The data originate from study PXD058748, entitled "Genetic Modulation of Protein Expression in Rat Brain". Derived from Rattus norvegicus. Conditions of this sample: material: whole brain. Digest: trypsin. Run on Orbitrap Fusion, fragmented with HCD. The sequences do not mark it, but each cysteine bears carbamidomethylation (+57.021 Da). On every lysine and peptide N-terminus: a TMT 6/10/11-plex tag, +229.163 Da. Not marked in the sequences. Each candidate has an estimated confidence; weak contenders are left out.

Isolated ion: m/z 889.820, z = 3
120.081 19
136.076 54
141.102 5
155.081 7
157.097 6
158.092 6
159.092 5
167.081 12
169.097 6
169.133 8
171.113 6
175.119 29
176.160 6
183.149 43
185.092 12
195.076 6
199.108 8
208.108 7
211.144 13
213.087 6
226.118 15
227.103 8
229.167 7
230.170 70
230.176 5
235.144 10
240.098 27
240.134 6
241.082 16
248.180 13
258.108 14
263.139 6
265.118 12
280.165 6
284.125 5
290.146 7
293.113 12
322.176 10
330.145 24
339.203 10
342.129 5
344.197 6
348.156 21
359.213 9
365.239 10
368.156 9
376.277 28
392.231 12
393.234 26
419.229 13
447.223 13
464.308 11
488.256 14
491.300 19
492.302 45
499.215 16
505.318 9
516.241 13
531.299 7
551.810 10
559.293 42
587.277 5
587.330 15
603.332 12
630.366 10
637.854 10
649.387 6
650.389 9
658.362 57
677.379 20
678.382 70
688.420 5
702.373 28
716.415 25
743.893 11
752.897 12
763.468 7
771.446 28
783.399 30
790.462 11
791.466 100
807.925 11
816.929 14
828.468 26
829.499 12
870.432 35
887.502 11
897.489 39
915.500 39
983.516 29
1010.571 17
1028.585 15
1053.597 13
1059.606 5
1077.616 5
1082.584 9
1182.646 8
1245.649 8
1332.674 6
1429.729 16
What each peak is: 136.08 imm. Y | 158.09 y1-NH3 | 175.12 y1 | 230.17 whole tag | 290.15 y2 | 330.15 int(PSY-H2O) | 342.13 int(PED) | 348.16 int(PSY) | 359.21 b1 | 447.22 int(PSYV) | 488.26 b2 | 499.22 y4-NH3 | 516.24 y4 | 531.30 a3 | 559.29 b3 | 587.28 y5 | 630.37 a4 | 658.36 b4 | 771.45 b5 | 783.40 y7 | 828.47 b6 | 870.43 y8 | 887.50 a7 | 897.49 b7-H2O | 915.50 b7 | 983.52 y9 | 1010.57 b8-H2O | 1028.59 b8 | 1082.58 y10 | 1245.65 y11 | 1332.67 y12 | 1429.73 y13
Best hit: EEAVLGSIPLPSYVISPVAPEDR [0.99]
Cleavages seen: 19 of 22 | Order not fixed by the main ion series: P9-L10, P17-V18, P20-E21